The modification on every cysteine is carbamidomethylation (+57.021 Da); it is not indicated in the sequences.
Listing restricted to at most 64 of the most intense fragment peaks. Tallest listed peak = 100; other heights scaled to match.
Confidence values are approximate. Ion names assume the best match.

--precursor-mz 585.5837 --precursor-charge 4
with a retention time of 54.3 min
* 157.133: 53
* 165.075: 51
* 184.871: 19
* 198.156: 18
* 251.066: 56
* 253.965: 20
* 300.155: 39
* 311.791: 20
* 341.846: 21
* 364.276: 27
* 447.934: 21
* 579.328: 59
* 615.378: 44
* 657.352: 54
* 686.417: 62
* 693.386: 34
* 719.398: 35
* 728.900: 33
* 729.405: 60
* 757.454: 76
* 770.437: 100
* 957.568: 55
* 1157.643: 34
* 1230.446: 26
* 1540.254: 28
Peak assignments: 157.133 is a2 | 300.155 is internal IAD | 579.328 is y12++ | 615.378 is y6 | 657.352 is b6 | 686.417 is y7 | 693.386 is y14++ | 728.900 is y15++ | 757.454 is y8 | 770.437 is b7 | 957.568 is y10 | 1157.643 is y12
Possible sequences:
* ALTKDQLIADIAESIAAPKATAK: good
Modified residues: none
Error: -2.2 ppm
Bonds covered: 9 of 22
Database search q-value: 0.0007
Measured neutral mass: 2338.306 Da

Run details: The sample was digested using trypsin. MS2 spectra: HCD, acquired on Orbitrap Fusion Lumos.